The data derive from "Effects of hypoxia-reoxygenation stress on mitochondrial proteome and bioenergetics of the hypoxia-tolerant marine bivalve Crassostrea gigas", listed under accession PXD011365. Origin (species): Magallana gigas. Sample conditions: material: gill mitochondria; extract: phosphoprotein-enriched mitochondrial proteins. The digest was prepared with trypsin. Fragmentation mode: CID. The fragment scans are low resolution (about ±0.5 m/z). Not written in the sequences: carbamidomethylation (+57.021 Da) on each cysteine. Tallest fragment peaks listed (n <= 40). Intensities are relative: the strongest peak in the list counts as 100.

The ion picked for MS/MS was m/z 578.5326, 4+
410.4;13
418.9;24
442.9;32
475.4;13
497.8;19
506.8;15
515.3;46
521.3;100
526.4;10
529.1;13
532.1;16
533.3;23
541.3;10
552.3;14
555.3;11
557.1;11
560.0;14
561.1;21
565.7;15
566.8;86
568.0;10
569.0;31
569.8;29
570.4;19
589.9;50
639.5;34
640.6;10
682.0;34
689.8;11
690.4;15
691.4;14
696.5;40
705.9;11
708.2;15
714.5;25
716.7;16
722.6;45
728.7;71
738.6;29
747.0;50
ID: KGEQQHQIWYEGHDSLLDK - confident
Mods: none
Matched intensity: 16%
Bonds covered: 4 of 18
Fragment assignments: {"y11^2": 682.0, "y12^2": 738.6, "b6": 708.2, "b7^2": 418.9, "b8^2": 475.4, "b11^2": 714.5, "y8^2 or b4": 442.9}